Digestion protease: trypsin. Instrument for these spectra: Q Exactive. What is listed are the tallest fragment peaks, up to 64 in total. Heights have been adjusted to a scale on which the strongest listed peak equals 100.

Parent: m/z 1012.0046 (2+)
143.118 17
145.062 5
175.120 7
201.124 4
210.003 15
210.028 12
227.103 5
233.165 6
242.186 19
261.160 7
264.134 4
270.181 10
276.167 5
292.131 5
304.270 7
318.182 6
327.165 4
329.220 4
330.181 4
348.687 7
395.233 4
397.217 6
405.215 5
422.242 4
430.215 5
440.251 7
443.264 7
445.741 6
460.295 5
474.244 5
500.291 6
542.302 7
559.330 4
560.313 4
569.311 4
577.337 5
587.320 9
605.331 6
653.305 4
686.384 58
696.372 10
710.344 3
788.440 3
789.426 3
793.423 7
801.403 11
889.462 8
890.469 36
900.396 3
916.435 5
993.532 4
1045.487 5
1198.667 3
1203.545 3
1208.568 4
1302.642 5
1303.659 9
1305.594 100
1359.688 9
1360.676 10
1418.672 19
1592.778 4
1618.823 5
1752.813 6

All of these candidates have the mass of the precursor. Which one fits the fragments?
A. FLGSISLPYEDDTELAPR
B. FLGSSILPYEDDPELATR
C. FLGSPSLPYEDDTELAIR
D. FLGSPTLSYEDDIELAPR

FLGSSILPYEDDPELATR (B).

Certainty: almost certain
Annotation:
175.120	y1
276.167	y2
460.295	y4
686.384	y6
801.403	y7
916.435	y8
1045.487	y9
1305.594	y11
653.305	y11(2+)
1418.672	y12
1618.823	y14
261.160	b2
318.182	b3
405.215	b4
605.331	b6
330.181	y3-NH3
443.264	y4-NH3
474.244	b5-H2O
587.320	b6-H2O
233.165	a2
577.337	a6
145.062	int GS
201.124	int SI
227.103	int PE